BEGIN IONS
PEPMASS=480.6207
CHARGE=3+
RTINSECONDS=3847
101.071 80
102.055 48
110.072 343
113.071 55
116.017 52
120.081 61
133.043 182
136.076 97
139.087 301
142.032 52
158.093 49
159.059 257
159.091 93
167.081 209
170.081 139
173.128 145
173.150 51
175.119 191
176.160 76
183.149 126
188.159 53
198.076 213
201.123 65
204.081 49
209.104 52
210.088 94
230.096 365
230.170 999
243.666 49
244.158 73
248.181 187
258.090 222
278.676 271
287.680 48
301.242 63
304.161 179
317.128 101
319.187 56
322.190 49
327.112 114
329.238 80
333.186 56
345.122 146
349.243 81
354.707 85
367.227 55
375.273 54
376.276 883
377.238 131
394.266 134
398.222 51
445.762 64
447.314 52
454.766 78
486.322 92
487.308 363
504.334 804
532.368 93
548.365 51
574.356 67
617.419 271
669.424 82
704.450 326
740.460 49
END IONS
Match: FK[TMT6plex]C[Carbamidomethyl]ASLQK[TMT6plex] (0.99)
Mods: a TMT 6/10/11-plex tag on K2, carbamidomethylation on C3 and a TMT 6/10/11-plex tag on K8 | Elemental formula: C59[13C]8H112N14[15N]2O16S | Intensity explained: 42% | Bonds covered: 5 of 7 | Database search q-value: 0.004 | Protein match: Albumin (ALB, P49822) | Location: 222-229 | Species: Canis lupus | Order not shown by the fragments: F1-C3
Interpreted peaks:
intact tag	230.170
y(1)	376.276
y(2)	504.334
y(2)-NH3	487.308
y(4)	704.450
y(3)	617.419
imm(C(cam))	133.043
y(2)-H2O	486.322
imm(Q)	101.071
y(2)-NH3++	244.158
imm(F)	120.081
b(3)++	333.186

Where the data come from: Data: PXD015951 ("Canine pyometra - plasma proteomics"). Species of origin: Canis lupus familiaris. Conditions of this sample: material: blood plasma. The protein sample was treated with trypsin for digestion. MS/MS acquired on Q Exactive Plus.